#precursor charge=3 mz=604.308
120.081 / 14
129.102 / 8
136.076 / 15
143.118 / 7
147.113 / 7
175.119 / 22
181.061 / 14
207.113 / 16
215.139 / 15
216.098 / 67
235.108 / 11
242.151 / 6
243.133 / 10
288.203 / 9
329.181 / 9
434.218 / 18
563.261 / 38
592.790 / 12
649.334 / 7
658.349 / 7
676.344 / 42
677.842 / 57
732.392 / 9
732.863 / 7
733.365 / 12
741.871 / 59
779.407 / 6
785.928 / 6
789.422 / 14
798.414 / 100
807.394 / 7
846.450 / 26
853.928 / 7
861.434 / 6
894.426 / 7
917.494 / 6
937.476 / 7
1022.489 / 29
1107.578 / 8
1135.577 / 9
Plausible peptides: not identified
Measured neutral mass: 1809.902 Da

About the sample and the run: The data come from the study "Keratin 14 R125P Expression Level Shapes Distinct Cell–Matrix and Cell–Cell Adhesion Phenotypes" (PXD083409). The sample analysed here came from Homo sapiens. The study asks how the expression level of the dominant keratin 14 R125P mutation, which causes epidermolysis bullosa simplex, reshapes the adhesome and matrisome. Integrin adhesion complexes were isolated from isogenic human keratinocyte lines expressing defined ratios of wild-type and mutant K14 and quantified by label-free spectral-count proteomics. Sample conditions: material: integrin adhesion complexes from keratinocytes; time: 72 h culture; extract: DTBP-crosslinked integrin adhesion complex isolation, in-gel trypsin digestion. The peptides result from digestion with trypsin. Tandem mass spectra were obtained on Q Exactive HF.